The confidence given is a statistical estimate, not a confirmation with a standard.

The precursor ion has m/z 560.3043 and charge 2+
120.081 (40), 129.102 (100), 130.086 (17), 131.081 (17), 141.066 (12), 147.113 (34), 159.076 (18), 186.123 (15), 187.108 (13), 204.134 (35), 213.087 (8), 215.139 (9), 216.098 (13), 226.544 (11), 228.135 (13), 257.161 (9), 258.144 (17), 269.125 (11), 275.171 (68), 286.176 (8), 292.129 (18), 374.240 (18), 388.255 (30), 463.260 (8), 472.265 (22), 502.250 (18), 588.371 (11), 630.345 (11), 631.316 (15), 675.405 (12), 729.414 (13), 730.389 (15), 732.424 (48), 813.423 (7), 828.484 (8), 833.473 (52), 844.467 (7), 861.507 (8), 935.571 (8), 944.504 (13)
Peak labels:
ion	m/z
y_1+	147.11
y_2+	204.13
y_3+	275.17
y_4+	388.26
y_6+	588.37
y_7+	675.41
y_8+	732.42
y_9+	833.47
b_2+	159.08
y_1-H2O+	129.10
y_1-NH3+	130.09
y_2-H2O+	186.12
y_2-NH3+	187.11
y_3-H2O+	257.16
y_3-NH3+	258.14
y_6-NH3++	286.18
y_10-NH3+	944.50
y_10-H2O++	472.27
b_2-H2O+	141.07
b_3-H2O+	269.13
a_2+	131.08
SQ internal	216.10
Proposed peptides:
  ASQTGSSIIAGK [0.99]
Mods: none | Formula: C46H82N14O18 | Theoretical neutral mass: 1118.5932 Da | Error: +0.8 ppm | Share of listed intensity explained: 71% | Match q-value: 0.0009 | Neutral mass: 1118.594 Da | Order not fixed by the main ion series: A1-S2, S7-I8

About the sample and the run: Source species: Fervidobacterium pennivorans DSM 9078. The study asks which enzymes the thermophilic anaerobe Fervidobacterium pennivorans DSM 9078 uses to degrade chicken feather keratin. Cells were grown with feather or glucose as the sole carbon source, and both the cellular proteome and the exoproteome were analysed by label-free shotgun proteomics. Recorded for this sample: strain: DSM 9078; genome: CP003260. Enzyme: trypsin. MS instrument: Orbitrap Exploris 480.